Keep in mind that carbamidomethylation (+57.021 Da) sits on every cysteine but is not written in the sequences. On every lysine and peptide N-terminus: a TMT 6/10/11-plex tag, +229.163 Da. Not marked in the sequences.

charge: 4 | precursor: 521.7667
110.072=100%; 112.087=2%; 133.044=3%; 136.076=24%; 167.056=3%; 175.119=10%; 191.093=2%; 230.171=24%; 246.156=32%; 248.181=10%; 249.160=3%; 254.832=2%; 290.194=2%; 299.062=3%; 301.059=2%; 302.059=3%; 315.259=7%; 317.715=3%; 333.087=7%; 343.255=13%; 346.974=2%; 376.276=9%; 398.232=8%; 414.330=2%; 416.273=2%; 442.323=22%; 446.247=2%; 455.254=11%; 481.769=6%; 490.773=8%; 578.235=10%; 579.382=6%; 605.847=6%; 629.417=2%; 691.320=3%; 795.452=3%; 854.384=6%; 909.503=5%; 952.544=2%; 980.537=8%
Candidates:
#1 LVHTDNAHIYICGDAR (prob. 99%)
Mods: only the fixed ones
Chemical formula: C87[13C]4H143N26[15N]O27S
Matched intensity: 87%
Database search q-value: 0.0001
Source protein: P450 (Cytochrome) oxidoreductase b isoform X1 (porb, A0AC58HA80)
Position in protein: 612-627
Species: Danio rerio
Observed mass: 2083.038 Da
Order not fixed by the main ion series: T4-D5, H8-I9, C12-D14
Peak annotations:
175.119  y1
246.156  y2
578.235  y5
691.320  y6
854.384  y7
343.255  b1
442.323  b2
579.382  b3
290.194  b3++
795.452  b5
398.232  b5++
909.503  b6
455.254  b6++
980.537  b7
490.773  b7++
446.247  b6-H2O++
481.769  b7-H2O++
315.259  a1
414.330  a2
952.544  a7
333.087  int CGD
110.072  immonium H
112.087  immonium R-NH3
133.044  immonium C(cam)
136.076  immonium Y
230.171  whole tag

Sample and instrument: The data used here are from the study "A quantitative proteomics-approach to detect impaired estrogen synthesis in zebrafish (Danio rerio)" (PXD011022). In terms of species, the sample is from Danio rerio. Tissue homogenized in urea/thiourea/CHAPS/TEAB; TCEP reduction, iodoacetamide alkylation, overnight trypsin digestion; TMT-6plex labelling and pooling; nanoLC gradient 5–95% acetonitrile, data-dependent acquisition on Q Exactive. Conditions of this sample: material: liver; time: 21 days exposure. Enzyme used for proteolysis: trypsin. The peptides were measured on Q Exactive.